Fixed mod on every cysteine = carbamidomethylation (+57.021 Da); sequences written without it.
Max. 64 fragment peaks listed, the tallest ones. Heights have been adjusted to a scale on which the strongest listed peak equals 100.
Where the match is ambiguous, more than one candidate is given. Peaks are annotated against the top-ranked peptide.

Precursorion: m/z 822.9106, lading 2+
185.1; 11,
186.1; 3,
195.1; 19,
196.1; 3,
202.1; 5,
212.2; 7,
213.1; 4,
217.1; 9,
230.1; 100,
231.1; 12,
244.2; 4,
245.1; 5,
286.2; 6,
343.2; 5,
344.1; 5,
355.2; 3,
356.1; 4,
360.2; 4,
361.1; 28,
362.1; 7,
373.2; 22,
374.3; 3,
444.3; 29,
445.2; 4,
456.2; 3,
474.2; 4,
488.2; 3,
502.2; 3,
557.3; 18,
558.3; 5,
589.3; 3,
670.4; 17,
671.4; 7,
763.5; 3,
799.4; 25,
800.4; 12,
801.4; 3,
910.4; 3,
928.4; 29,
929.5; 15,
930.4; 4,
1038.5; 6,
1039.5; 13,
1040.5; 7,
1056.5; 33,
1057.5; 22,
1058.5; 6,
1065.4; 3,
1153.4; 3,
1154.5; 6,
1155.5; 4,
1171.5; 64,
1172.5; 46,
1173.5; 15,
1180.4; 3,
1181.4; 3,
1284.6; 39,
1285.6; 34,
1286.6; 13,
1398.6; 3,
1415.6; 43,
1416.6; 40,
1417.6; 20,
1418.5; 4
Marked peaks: {"b2": 230.1, "y10": 1171.5, "y10 M+1": 1172.5, "y12": 1415.6, "y12 M+1": 1416.6, "y11": 1284.6, "y11 M+1": 1285.6, "y9": 1056.5, "y4": 444.3, "y8": 928.4, "b3": 361.1, "y7": 799.4, "y3": 373.2, "y9 M+1": 1057.5, "y5": 557.3, "y6": 670.4, "y8 M+1": 929.5, "y9-NH3": 1039.5, "y7 M+1": 800.4, "y1": 185.1, "y6 M+1": 671.4, "b3 M+1": 362.1, "b2-H2O": 212.2, "y9-NH3 M+1": 1040.5, "y9-H2O": 1038.5, "y2": 286.2, "y10-NH3": 1154.5, "b3-NH3": 344.1, "b3-H2O": 343.2, "y5 M+1": 558.3, "a2": 202.1, "b4": 474.2, "y10-NH3 M+1": 1155.5, "y3-NH3": 356.1, "y4 M+1": 445.2, "b5": 589.3, "y3-H2O": 355.2, "y3 M+1": 374.3, "b4-H2O": 456.2, "y8-H2O": 910.4}
First choice: TQMLDQEELLASTR[Label:13C(6)15N(4)]
Probability correct: 0.99
Error: +0.1 ppm; Bond coverage: 12 of 13; Organism: Homo sapiens

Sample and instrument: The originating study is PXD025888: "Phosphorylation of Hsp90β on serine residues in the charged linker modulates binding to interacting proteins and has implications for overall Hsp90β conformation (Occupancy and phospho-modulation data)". Species: Homo sapiens. Note that the instrument was Orbitrap Fusion. Fragment m/z values are accurate only to about 0.5.